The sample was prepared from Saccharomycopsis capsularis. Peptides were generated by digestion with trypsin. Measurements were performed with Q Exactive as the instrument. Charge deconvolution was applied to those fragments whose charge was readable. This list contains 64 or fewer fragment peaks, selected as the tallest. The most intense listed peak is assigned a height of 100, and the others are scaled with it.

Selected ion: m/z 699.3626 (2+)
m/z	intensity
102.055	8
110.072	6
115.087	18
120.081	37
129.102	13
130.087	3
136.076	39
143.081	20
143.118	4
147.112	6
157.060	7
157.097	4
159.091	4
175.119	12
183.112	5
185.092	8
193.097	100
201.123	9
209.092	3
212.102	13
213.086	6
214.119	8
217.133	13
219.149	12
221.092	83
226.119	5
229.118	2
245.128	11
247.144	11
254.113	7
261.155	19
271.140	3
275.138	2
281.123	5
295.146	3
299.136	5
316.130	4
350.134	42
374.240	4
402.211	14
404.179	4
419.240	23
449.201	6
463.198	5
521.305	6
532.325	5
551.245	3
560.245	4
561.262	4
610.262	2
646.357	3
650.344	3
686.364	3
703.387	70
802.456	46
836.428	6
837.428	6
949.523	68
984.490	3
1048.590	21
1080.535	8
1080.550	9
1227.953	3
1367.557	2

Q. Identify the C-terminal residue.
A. Residue: arginine (R).

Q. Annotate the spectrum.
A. 175.119 y1 | 419.240 y3 | 532.325 y4 | 703.387 y6 | 802.456 y7 | 949.523 y8 | 1048.590 y9 | 221.092 b2 | 350.134 b3 | 449.201 b4 | 402.211 y3-NH3 | 686.364 y6-NH3 | 193.097 a2 | 129.102 int VG-CO | 157.097 int VG | 201.123 int EV-CO | 217.133 int PF-CO | 219.149 int VF-CO | 229.118 int EV | 245.128 int PF | 247.144 int VF | 271.140 int VGN | 102.055 imm. E | 120.081 imm. F | 136.076 imm. Y

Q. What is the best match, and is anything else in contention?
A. GYEVFVGNLPFR (prob. 0.99)

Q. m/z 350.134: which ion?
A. m/z 350.134 is identified as b3, representing the first 3 residues (GYE), charge 1+.

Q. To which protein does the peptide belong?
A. Single-stranded telomeric DNA-binding/mRNA-binding protein (DASC09_001620, A0AAV5QDX4, Saccharomycopsis crataegensis), residues 255 to 266.

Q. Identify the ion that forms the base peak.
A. It is a2 at m/z 193.097: the first 2 residues (GY), charge 1+, minus CO.